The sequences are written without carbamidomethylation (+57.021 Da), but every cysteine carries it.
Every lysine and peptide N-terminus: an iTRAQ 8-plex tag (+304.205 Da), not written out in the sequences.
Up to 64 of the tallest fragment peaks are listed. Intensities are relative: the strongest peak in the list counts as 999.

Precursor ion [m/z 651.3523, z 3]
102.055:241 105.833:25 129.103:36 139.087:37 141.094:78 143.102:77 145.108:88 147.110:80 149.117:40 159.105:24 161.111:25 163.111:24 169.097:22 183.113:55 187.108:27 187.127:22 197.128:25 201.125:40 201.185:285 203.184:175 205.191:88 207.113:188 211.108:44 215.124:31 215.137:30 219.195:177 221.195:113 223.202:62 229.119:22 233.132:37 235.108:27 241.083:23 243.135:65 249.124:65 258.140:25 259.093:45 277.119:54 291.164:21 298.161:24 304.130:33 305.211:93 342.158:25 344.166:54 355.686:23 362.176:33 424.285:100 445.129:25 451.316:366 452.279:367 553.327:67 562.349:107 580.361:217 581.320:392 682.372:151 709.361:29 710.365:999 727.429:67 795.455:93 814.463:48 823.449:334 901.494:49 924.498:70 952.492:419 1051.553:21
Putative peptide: FEELEVSSFEK (prob. 0.99)
Formula: C75[13C]14H138N18[15N]2O28 | Calculated monoisotopic mass: 1951.0400 Da | Mass error: -2.5 ppm | Explained intensity: 72% | Source protein: 3-dehydrosphinganine reductase (Kdsr, A0A8I6AMK1) | Protein positions: 130-140 | Observed mass: 1951.035 Da | Residues whose order the peaks leave open: none
Explained peaks: 451.316: y_1 +K | 580.361: y_2 +E | 727.429: y_3 +F | 814.463: y_4 +S | 901.494: y_5 +S | 452.279: b_1 +F | 581.320: b_2 +E | 710.365: b_3 +E | 823.449: b_4 +L | 952.492: b_5 +E | 1051.553: b_6 +V | 562.349: y_2-H2O | 424.285: a_1 | 553.327: a_2 | 682.372: a_3 | 795.455: a_4 | 924.498: a_5 | 169.097: VS-H2O internal | 187.108: VS internal | 201.125: EV-CO internal | 207.113: SF-CO internal | 211.108: EV-H2O internal | 215.137: EL-CO internal | 229.119: EV internal | 235.108: SF internal | 241.083: EE-H2O internal | 243.135: EL internal | 249.124: FE-CO internal | 259.093: EE internal | 277.119: FE internal | 102.055: imm(E) | 305.211: tag ion

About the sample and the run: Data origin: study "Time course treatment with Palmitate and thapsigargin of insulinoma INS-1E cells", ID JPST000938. Origin (species): Rattus rattus. Experimental condition: material: INS-1E insulinoma cells; strain: INS-1E. Protease: trypsin. Tandem mass spectra were obtained on LTQ Orbitrap Velos by means of HCD fragmentation.